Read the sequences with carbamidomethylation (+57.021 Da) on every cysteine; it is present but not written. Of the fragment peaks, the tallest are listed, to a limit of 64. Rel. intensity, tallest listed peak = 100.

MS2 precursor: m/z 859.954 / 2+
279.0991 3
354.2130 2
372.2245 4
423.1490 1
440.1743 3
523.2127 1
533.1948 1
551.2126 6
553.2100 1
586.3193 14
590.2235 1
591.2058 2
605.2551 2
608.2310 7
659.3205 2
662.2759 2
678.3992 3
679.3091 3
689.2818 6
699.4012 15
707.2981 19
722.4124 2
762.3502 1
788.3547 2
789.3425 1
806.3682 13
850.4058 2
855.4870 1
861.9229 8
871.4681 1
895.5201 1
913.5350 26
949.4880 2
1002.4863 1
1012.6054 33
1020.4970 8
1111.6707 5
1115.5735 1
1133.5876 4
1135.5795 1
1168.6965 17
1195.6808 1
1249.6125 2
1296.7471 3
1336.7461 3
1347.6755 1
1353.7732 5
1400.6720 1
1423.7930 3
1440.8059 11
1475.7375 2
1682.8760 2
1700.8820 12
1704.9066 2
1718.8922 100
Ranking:
#1 DYSGQGVVK[hydroxyisobutyryl]LDVQPK [90%]
Formula: C76H123N19O26
Monoisotopic mass: 1717.8887 Da
Share of listed intensity explained: 87%
Bonds covered: 11 of 14
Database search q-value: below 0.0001
Organism: Mus musculus
Matched peaks:
279.0991 3 b2
354.2130 2 y3-H2O
372.2245 4 y3
423.1490 1 b4
440.1743 3 ?
523.2127 1 a5
533.1948 1 b5-H2O
551.2126 6 b5
553.2100 1 ?
586.3193 14 y5
590.2235 1 b6-H2O
591.2058 2 b6-NH3
605.2551 2 ?
608.2310 7 b6
659.3205 2 ?
662.2759 2 ?
678.3992 3 ?
679.3091 3 a7
689.2818 6 b7-H2O
699.4012 15 y6
707.2981 19 b7
722.4124 2 ?
762.3502 1 ?
788.3547 2 b8-H2O
789.3425 1 b8-NH3
806.3682 13 b8
850.4058 2 ?
855.4870 1 ?
861.9229 8 ?
871.4681 1 ?
895.5201 1 y7-H2O
913.5350 26 y7
949.4880 2 ?
1002.4863 1 b9-H2O
1012.6054 33 y8
1020.4970 8 b9
1111.6707 5 y9
1115.5735 1 b10-H2O
1133.5876 4 b10
1135.5795 1 ?
1168.6965 17 y10
1195.6808 1 ?
1249.6125 2 ?
1296.7471 3 y11
1336.7461 3 y12-NH3
1347.6755 1 b12
1353.7732 5 y12
1400.6720 1 ?
1423.7930 3 y13-NH3
1440.8059 11 y13
1475.7375 2 b13
1682.8760 2 ?
1700.8820 12 ?
1704.9066 2 ?
1718.8922 100 prec

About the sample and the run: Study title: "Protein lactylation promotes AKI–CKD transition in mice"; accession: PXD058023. The sample originates from Mus musculus. Experimental condition: material: kidney. The proteins underwent trypsin digestion. Spectrometer: timsTOF Pro. Multiply charged fragments may be listed at their singly charged m/z, since the data were charge-deconvoluted.